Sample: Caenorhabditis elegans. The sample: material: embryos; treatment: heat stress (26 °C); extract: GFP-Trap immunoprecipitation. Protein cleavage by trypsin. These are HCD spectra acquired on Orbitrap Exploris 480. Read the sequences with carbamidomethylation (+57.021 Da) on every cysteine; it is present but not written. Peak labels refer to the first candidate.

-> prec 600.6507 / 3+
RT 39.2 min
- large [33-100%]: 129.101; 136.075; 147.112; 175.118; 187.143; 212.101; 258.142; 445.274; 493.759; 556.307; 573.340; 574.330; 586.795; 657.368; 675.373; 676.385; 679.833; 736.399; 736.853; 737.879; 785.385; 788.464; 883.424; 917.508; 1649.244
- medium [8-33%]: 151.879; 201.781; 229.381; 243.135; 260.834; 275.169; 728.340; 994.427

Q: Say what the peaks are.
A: 147.11 y1 | 275.17 y2 | 445.27 y4 | 573.34 y5 | 736.40 y6 | 883.42 y7 | 574.33 b5 | 675.37 b6 | 788.46 b7 | 917.51 b8 | 129.10 y1-H2O | 258.14 y2-NH3 | 556.31 y5-NH3 | 657.37 b6-H2O | 243.14 int(LE) | 136.08 immonium Y

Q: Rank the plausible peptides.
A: KFNALTLEM[Oxidation]YQGIQK (prob. 0.99)

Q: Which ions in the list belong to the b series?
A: b5, b6, b7 and b8.